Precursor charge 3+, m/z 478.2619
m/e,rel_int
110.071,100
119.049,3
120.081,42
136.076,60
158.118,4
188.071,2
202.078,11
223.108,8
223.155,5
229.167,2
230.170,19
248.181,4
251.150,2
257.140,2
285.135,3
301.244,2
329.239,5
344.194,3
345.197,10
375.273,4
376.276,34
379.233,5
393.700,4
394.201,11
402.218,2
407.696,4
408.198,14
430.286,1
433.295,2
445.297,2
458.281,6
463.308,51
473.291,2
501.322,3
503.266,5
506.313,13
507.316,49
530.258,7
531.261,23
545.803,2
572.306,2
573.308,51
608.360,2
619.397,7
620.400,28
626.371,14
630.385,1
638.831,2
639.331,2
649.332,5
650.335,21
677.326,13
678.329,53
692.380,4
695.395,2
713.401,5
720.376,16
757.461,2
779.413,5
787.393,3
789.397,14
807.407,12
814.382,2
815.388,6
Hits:
1) (tmt)-VEDFSYSK(tmt) 99%
Modified residues: a TMT 6/10/11-plex tag on the N-terminus and a TMT 6/10/11-plex tag on K8 | Elemental formula: C60[13C]8H103N11[15N]2O20 | Calculated mass: 1431.7651 Da | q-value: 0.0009 | Protein: YokE-like PH domain-containing protein (EU348_15935, A0A411DQD7) | Residues the ladder does not order: none
Identified fragments: 120.081 is imm F | 136.076 is imm Y | 223.155 is y2-18^2 | 230.170 is tag ion | 301.244 is a1 | 329.239 is b1 | 376.276 is y1 | 430.286 is a2 | 445.297 is y2-18 | 458.281 is b2 | 463.308 is y2 | 573.308 is b3 | 608.360 is y3-18 | 626.371 is y3 | 692.380 is a4 | 695.395 is y4-18 | 713.401 is y4 | 720.376 is b4 | 779.413 is a5 | 789.397 is b5-18 | 807.407 is b5

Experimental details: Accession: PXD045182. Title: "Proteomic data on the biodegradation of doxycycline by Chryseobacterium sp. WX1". Source species: Chryseobacterium sp. P567. Experimental condition: strain: WX1; material: cells; time: 24 h; medium: doxycycline degradation medium. The proteins were cleaved with trypsin. Fragmentation: HCD; instrument: Orbitrap Exploris 480.